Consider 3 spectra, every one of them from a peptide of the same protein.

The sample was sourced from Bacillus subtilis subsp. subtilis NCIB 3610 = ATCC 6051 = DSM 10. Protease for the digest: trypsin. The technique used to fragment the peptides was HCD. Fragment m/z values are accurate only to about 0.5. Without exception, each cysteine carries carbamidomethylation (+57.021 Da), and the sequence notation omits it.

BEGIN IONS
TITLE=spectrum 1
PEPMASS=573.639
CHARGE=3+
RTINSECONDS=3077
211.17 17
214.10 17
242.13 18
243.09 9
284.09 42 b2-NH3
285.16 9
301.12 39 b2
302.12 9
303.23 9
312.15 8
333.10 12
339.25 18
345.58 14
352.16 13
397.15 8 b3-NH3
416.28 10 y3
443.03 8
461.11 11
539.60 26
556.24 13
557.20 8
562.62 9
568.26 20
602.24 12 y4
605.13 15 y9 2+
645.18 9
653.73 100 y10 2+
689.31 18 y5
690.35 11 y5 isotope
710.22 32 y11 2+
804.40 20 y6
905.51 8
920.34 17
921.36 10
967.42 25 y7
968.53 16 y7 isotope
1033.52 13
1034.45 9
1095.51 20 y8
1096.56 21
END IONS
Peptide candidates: {"WNLPIQYDSWIKR": "near certain, 99%"}

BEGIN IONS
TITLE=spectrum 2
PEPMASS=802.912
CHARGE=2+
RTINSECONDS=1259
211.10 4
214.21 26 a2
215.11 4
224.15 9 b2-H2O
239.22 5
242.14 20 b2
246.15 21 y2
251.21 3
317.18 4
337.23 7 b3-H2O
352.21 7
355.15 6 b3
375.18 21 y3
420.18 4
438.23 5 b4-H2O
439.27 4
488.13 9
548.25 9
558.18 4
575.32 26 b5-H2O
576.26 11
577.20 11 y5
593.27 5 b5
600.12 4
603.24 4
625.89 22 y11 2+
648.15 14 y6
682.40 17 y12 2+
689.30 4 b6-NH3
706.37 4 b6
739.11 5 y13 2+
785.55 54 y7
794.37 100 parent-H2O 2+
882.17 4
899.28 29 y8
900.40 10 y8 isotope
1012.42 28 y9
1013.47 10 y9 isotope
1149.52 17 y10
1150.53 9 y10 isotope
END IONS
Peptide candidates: {"QIITHLNHASDEAR": "near certain, 99%"}

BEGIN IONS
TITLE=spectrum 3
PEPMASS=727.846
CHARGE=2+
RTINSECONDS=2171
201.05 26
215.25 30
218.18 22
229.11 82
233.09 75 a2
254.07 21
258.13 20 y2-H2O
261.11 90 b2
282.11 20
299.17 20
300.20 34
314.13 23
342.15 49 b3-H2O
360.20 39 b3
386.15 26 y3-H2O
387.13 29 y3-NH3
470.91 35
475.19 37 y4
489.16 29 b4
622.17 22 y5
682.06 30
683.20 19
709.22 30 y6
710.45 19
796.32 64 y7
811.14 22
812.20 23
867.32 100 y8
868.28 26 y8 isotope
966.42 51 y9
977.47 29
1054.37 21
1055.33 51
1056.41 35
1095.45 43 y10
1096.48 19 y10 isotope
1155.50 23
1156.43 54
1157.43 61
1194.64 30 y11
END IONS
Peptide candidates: {"EMVEVASSFAQEK": "near certain, 99%"}

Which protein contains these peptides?
Uncharacterized methyltransferase YcgJ (ycgJ, O31474).

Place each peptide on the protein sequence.
EMVEVASSFAQEK (70-82), WNLPIQYDSWIKR (190-202), QIITHLNHASDEAR (212-225).

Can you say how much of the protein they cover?
They cover 40 of 253 residues (16%).